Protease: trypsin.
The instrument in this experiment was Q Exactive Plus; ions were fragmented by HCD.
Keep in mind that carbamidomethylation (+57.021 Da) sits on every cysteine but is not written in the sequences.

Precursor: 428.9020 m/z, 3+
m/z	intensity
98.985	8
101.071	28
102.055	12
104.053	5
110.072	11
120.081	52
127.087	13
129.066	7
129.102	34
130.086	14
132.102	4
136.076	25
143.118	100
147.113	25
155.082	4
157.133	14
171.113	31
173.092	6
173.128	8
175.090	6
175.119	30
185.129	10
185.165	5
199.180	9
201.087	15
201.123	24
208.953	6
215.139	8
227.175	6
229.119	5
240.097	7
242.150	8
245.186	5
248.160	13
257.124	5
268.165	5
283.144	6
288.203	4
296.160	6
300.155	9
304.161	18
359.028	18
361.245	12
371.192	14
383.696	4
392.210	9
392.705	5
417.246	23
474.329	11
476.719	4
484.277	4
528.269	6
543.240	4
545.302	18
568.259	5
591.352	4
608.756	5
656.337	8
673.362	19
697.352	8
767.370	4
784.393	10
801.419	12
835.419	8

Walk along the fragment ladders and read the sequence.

Converting the precursor at m/z 428.9020 (3+) to neutral mass gives 1283.684 Da.

Start at 19.018 (water plus a proton) and follow the y series from the C-terminus:
y1 175.119: +156.101 = R
y2 304.161: +129.042 = E
y3 417.246: +113.085 = L/I
y4 545.302: +128.056 = Q
y5 673.362: +128.060 = Q
y6 801.419: +128.057 = Q
Subtract the last y ion from the whole peptide (MH+): 483.27 = a gap, left open

The b-ion series, read from the N-terminus, with a start of 1.007 (one proton):
b2 171.113: +170.106 = a gap that could be A + V, or G + L/I
b3 300.155: +129.042 = E
b4 371.192: +71.037 = A
b5 484.277: +113.085 = L/I

That gives [gap 170.106]EALQQQLER; these steps do not settle the rest. I and L are not distinguished.

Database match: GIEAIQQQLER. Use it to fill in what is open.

GI accounts for the 170.106 gap (calc. 170.106).
Whole peptide: calculated 1283.683 Da, measured 1283.684.

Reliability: 0.99
Assigned peaks: 101.071 imm. Q, 102.055 imm. E, 143.118 a2+, 171.113 b2+, 175.119 y1+, 300.155 b3+, 304.161 y2+, 371.192 b4+, 392.210 y6-H2O++, 392.705 y6-NH3++, 417.246 y3+, 484.277 b5+, 545.302 y4+, 656.337 y5-NH3+, 673.362 y5+, 784.393 y6-NH3+, 801.419 y6+